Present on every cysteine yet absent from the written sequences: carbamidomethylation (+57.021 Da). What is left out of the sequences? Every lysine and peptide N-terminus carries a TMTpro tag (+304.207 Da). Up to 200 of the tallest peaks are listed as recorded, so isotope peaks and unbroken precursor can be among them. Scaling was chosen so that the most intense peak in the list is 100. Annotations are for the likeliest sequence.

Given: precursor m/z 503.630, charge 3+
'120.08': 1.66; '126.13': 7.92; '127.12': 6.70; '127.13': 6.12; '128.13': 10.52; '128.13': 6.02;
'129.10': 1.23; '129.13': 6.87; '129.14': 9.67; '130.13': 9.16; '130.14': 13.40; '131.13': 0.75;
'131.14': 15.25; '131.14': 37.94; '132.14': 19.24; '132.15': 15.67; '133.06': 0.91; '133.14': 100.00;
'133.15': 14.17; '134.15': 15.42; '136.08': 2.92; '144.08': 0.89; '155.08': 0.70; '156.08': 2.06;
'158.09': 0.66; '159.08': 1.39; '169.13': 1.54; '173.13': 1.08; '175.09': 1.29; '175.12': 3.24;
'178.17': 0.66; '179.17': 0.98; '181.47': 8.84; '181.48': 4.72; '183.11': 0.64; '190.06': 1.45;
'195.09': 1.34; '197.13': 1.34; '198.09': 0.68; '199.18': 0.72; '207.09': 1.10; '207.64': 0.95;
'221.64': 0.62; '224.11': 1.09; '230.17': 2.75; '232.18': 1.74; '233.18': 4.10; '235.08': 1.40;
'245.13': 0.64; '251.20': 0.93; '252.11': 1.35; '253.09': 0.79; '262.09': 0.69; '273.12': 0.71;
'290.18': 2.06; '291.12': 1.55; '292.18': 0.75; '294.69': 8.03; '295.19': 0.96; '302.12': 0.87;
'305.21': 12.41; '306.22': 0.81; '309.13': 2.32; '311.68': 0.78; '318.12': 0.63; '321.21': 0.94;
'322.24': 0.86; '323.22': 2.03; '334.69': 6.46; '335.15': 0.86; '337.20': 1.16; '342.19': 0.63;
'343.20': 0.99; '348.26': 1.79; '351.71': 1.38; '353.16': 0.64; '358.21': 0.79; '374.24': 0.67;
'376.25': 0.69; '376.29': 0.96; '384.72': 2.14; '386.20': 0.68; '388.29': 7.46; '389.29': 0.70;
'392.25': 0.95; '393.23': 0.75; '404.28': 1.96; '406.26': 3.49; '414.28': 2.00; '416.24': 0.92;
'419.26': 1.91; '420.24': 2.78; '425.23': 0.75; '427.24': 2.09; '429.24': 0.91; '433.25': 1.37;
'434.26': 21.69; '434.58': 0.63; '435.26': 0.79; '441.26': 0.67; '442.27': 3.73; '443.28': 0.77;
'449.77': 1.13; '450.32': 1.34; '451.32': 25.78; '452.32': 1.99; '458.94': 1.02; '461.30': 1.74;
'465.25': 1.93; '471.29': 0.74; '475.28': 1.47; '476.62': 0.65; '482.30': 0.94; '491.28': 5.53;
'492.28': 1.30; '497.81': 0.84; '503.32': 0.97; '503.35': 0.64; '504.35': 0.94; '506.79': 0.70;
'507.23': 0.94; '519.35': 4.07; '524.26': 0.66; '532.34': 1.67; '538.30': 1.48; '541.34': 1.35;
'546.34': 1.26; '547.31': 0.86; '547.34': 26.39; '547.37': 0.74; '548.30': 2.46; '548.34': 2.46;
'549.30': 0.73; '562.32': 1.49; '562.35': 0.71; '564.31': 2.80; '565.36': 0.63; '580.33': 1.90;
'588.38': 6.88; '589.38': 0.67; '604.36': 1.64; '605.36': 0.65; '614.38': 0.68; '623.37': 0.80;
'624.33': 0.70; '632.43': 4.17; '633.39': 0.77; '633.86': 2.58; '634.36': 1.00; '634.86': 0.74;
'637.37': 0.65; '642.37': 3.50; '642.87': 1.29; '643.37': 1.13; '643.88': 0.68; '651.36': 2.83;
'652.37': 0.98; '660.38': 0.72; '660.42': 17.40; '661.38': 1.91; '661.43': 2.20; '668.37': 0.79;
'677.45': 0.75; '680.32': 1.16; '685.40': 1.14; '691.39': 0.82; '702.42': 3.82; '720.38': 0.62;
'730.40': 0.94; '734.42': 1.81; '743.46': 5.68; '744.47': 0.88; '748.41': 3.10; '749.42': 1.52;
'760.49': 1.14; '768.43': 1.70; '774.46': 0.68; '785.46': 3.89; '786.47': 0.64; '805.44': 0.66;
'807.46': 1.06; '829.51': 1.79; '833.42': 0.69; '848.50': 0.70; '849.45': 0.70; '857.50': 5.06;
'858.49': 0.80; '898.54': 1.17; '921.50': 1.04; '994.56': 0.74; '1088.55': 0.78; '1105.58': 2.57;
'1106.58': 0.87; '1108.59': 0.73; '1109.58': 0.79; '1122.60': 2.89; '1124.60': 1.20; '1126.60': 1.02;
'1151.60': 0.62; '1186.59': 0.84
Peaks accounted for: 451.32 y(1) +K, 588.38 y(2) +H, 294.69 y(2)(2+), 702.42 y(3) +N, 351.71 y(3)(2+), 849.45 y(4) +M(ox), 425.23 y(4)(2+), 434.26 b(1) +E, 547.34 b(2) +L, 660.42 b(3) +L, 807.46 b(4) +M(ox), 921.50 b(5) +N, 685.40 y(3)-NH3, 343.20 y(3)-NH3(2+), 785.46 y(4)-CH4SO, 393.23 y(4)-CH4SO(2+), 898.54 y(5)-CH4SO, 743.46 b(4)-CH4SO, 857.50 b(5)-CH4SO, 994.56 b(6)-CH4SO, 406.26 a(1), 519.35 a(2), 632.43 a(3), 482.30 precursor-CH4SO(3+), 224.11 int(NH-CO), 252.11 int(NH), 262.09 int(M(ox)N), 305.21 whole tag, 126.13 tag reporter, 127.12 tag reporter, 127.13 tag reporter, 128.13 tag reporter, 128.13 tag reporter, 129.13 tag reporter, 129.14 tag reporter, 130.13 tag reporter, 130.14 tag reporter, 131.13 tag reporter, 131.14 tag reporter, 131.14 tag reporter, 132.14 tag reporter, 132.15 tag reporter, 133.14 tag reporter, 133.15 tag reporter, 134.15 tag reporter, 295.19 y(2)(2+) 13C, 306.22 whole tag 13C, 435.26 b(1) 13C, 452.32 y(1) 13C, 548.34 b(2) 13C, 589.38 y(2) 13C, 661.43 b(3) 13C, 744.47 b(4)-CH4SO 13C, 786.47 y(4)-CH4SO 13C
Top hit: ELLM(ox)NHK - secure, 99%
Modified residues: oxidation on M4 | Molecular formula: C54[13C]14H115N13[15N]4O18S | Theoretical neutral mass: 1507.8678 Da | Precursor neutral mass: 1507.868 Da | Residues whose order the peaks leave open: none

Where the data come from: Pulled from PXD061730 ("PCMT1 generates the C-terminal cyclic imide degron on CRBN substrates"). Species listed for the study: Homo sapiens and Mus musculus. Conditions of this sample: run type: fraction series; material: hippocampus; tmt channels: wild type and Crbn knockout mice (4 each); fraction: 14. The digesting enzyme was trypsin. Instrument = Orbitrap Eclipse; fragmentation = HCD.